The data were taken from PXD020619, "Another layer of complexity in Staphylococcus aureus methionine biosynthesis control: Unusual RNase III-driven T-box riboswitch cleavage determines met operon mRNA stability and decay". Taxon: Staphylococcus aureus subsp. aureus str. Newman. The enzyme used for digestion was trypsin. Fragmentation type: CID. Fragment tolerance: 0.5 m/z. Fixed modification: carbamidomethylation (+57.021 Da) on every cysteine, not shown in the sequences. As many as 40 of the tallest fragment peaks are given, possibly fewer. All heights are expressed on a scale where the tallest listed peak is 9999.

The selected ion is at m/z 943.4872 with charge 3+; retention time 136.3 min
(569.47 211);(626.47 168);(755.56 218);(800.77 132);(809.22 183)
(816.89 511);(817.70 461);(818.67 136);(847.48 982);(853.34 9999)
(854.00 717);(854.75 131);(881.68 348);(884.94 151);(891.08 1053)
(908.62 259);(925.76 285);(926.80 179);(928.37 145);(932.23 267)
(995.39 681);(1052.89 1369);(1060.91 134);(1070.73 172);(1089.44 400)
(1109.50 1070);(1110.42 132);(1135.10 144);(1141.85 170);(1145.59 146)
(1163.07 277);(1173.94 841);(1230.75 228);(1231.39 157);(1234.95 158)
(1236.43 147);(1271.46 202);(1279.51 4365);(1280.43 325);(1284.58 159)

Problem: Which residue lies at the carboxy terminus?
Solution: Lysine, K.

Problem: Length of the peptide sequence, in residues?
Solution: It has 25 residues.

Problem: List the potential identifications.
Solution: {"TGLPNELDLNEPER[+10.0083]VAESVELMNLK[+8.0142]": 0.99}

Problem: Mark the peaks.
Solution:
y6: 755.56
y15++: 881.68
y17++: 995.39
y18++: 1052.89
y19++: 1109.50
y20++: 1173.94
y21++: 1230.75
y22++: 1279.51
y22+++: 853.34
y23+++: 891.08
y22-H2O+++: 847.48

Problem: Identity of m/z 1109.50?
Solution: The ion at m/z 1109.50 is y19++, corresponding to the last 19 residues (LDLNEPERVAESVELMNLK), charge 2+.

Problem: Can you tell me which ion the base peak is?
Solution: The m/z 853.34 peak is y22+++, meaning the last 22 residues (PNELDLNEPERVAESVELMNLK), charge 3+.

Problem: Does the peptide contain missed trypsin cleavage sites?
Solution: Zero.